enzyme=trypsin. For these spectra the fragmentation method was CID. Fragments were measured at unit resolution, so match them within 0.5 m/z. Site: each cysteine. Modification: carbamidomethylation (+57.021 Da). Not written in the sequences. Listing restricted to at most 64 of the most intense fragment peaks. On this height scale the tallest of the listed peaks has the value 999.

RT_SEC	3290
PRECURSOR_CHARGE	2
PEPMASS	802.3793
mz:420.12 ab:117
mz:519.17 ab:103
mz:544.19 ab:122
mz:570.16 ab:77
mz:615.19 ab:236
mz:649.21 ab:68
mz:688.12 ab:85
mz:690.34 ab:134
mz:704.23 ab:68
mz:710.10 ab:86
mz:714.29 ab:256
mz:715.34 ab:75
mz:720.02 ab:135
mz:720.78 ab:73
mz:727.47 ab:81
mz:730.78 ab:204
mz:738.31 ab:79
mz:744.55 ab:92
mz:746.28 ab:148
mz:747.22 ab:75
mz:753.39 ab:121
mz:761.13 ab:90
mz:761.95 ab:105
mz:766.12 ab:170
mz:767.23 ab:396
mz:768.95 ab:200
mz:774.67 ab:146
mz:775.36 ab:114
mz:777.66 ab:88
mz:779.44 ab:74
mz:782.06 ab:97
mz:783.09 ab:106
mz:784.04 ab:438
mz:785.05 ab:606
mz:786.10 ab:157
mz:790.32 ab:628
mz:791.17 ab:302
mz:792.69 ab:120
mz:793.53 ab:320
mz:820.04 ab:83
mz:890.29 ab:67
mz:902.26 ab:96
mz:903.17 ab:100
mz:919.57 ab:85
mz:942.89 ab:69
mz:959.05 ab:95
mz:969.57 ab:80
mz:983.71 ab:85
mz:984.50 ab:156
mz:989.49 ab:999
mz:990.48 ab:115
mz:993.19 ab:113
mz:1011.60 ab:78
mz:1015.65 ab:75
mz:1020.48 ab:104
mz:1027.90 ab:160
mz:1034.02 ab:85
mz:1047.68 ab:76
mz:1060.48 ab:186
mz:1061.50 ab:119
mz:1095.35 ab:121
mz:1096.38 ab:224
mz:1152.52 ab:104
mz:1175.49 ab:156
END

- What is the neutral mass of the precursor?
  (m/z − 1.00728) × 2 = 1602.744 Da.

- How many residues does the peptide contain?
  15 residues.

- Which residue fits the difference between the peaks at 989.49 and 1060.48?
  Difference 70.99, in line with alanine (A) (residue mass 71.04).

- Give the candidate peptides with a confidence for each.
  LDAEDAPMEIDVSAK
Certainty: very strong
Also possible: none

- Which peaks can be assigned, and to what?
  989.49 [y9], 793.53 [p-H2O^2], 615.19 [b6], 1060.48 [y10], 1175.49 [y11], 544.19 [b5], 1061.50 [y10 M+1], 990.48 [y9 M+1], 519.17 [y5]

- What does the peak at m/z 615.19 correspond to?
  m/z 615.19 corresponds to b6, i.e. the first 6 residues (LDAEDA), charge 1+.

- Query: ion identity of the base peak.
  What appears at m/z 989.49 is y9, namely the last 9 residues (PMEIDVSAK), charge 1+.

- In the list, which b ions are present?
  b5 and b6.

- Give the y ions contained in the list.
  y5, y9, y10 and y11.